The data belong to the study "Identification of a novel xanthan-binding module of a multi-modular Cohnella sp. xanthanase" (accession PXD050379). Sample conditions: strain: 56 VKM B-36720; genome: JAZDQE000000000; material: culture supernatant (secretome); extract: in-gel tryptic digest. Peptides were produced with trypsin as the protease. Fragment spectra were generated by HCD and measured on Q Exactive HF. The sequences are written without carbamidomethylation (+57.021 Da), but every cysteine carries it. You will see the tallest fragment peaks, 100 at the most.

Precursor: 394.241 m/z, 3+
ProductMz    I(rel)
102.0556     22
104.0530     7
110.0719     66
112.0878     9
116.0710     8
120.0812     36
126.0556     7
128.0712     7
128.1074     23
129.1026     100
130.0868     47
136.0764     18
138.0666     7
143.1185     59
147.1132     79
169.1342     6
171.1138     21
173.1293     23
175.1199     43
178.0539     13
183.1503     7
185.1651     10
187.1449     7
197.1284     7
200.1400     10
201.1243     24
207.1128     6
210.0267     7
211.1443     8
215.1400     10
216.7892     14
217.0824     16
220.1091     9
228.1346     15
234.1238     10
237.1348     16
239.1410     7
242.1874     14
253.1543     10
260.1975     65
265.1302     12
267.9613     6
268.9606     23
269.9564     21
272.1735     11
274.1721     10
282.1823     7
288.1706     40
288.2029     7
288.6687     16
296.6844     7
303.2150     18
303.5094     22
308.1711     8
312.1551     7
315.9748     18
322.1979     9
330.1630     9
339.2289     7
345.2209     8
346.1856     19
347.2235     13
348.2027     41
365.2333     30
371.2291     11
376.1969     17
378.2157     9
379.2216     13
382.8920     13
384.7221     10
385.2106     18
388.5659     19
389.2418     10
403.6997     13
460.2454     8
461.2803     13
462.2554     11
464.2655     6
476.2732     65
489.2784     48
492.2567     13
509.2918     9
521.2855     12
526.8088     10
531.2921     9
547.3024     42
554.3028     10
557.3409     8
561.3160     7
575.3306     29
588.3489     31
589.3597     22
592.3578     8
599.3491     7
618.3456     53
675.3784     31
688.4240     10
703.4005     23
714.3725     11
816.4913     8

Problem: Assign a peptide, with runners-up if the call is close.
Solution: KVHINISEIK (99%)

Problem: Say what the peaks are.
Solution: 147.1132 (y1), 260.1975 (y2), 389.2418 (y3), 476.2732 (y4), 589.3597 (y5), 703.4005 (y6), 816.4913 (y7), 526.8088 (y9^2), 365.2333 (b3), 592.3578 (b5), 296.6844 (b5^2), 129.1026 (y1-18), 130.0868 (y1-17), 242.1874 (y2-18), 371.2291 (y3-18), 211.1443 (b2-17), 347.2235 (b3-18), 348.2027 (b3-17), 575.3306 (b5-17), 288.1706 (b5-17^2), 688.4240 (b6-17), 509.2918 (b9-17^2), 388.5659 (parent-17^3), 464.2655 (internal VHIN), 102.0556 (E immonium), 110.0719 (H immonium)